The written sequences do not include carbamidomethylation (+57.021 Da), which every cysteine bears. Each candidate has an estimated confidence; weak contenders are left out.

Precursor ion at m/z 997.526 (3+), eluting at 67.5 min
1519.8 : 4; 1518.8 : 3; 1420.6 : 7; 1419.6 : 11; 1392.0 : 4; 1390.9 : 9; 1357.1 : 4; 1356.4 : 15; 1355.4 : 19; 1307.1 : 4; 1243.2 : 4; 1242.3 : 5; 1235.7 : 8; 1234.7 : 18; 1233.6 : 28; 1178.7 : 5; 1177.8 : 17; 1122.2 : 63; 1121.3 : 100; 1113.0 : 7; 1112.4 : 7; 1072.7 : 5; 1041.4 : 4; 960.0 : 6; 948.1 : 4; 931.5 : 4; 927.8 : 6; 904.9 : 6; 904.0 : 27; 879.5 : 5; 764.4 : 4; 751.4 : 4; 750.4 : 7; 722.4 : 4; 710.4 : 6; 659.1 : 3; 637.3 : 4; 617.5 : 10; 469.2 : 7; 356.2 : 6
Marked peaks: {"764.4": "y6", "1233.6": "y10", "1419.6": "y11 +W", "710.4": "y11(2+)", "1518.8": "y12 +V", "1121.3": "y20(2+)", "1177.8": "y21(2+) +L", "1242.3": "y22(2+) +E", "1355.4": "y24(2+) +PE", "904.0": "y24(3+)", "1390.9": "y25(2+) +A", "960.0": "y26(3+) +P", "637.3": "b6", "750.4": "b7 +L", "659.1": "b13(2+)", "722.4": "a7", "617.5": "y5 or y10(2+)", "751.4": "b7 iso1", "1234.7": "y10 iso1", "1420.6": "y11 iso1", "1519.8": "y12 iso1"}
Top candidate: LPAPEELPGQGNIGVVWPKEDFLELSR [almost certain, 99%]
Modifications: none
Bond coverage: 11 of 26
Protein's organism: Trypanosoma cruzi
Order taken from the database: P4-E5, P8-I13, G14-V15, P18-D21, F22-R27

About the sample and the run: The analysed material came from Trypanosoma cruzi Dm28c. Affinity-purified proteins were run into 4–12% NuPAGE gel, silver-stained, excised and digested in-gel with trypsin; peptides were analysed by nano LC-MS/MS on C18 with an Orbitrap (data-dependent CID). Experimental condition: strain: Dm28c; genotype: wild type. The protein sample was treated with trypsin for digestion. Analysis was carried out on LTQ Orbitrap XL ETD. Fragment masses are of low resolution, good to about 0.5 m/z.